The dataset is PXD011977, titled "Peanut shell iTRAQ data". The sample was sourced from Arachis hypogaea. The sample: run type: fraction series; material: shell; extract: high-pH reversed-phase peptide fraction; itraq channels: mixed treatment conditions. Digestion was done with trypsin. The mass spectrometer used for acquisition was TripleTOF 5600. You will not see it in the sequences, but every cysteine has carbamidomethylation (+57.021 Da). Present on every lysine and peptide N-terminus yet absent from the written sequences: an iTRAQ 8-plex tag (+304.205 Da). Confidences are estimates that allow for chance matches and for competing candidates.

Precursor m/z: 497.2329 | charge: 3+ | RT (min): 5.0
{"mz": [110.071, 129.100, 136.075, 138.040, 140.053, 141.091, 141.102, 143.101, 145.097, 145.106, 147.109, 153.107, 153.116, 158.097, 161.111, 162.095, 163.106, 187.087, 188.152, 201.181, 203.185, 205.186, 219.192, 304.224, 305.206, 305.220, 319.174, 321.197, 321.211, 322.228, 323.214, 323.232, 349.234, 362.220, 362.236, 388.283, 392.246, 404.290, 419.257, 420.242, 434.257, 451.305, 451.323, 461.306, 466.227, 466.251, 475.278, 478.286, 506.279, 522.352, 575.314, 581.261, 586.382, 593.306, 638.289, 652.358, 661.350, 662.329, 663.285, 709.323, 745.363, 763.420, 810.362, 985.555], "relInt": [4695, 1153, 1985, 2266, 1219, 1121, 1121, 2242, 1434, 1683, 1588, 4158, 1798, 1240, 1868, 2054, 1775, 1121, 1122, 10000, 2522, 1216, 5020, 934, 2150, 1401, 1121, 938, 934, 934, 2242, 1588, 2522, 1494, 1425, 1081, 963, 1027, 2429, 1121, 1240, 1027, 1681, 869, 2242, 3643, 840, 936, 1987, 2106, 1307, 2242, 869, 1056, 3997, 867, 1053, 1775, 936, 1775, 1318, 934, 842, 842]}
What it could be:
- GGSSSTAGDFGSR: 0.99
Modifications: only the fixed ones
Molecular formula: C53[13C]7H96N19[15N]O24
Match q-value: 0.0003
Precursor neutral mass: 1488.677 Da
Labelled peaks:
319.174: y3+
581.261: y5+
638.289: y6+
709.323: y7+
810.362: y8+
362.236: b1+
419.257: b2+
506.279: b3+
575.314: b4-H2O+
662.329: b5-H2O+
478.286: a3+
745.363: prec++